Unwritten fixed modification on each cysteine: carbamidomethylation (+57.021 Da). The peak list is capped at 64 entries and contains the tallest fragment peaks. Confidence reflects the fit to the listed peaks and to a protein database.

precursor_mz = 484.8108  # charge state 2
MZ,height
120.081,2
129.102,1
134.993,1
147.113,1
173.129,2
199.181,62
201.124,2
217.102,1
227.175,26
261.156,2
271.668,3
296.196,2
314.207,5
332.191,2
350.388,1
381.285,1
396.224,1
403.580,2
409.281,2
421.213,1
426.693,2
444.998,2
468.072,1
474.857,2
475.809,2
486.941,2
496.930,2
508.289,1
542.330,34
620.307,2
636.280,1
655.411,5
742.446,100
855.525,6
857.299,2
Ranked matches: {"LISLPLANK": 0.99}
Modifications: none; Error: +0.4 ppm; Backbone bonds with an ion: 7 of 8; Protein: Rabenosyn-5 (RBSN, Q9H1K0); Protein positions: 193-201; Species: Homo sapiens; Precursor neutral mass: 967.607 Da; Order not shown by the fragments: P5-L6
Labelled peaks: 129.102 -> y1-18 | 147.113 -> y1 | 173.129 -> internal IS-28 | 199.181 -> a2 | 201.124 -> internal IS | 227.175 -> b2 | 261.156 -> y2 | 271.668 -> y5^2 | 296.196 -> b3-18 | 314.207 -> b3 | 332.191 -> y3 | 396.224 -> internal PLAN | 409.281 -> b4-18 | 475.809 -> parent-18^2 | 542.330 -> y5 | 655.411 -> y6 | 742.446 -> y7 | 855.525 -> y8

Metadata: Taxonomy: Homo sapiens. Fragmentation was done with HCD.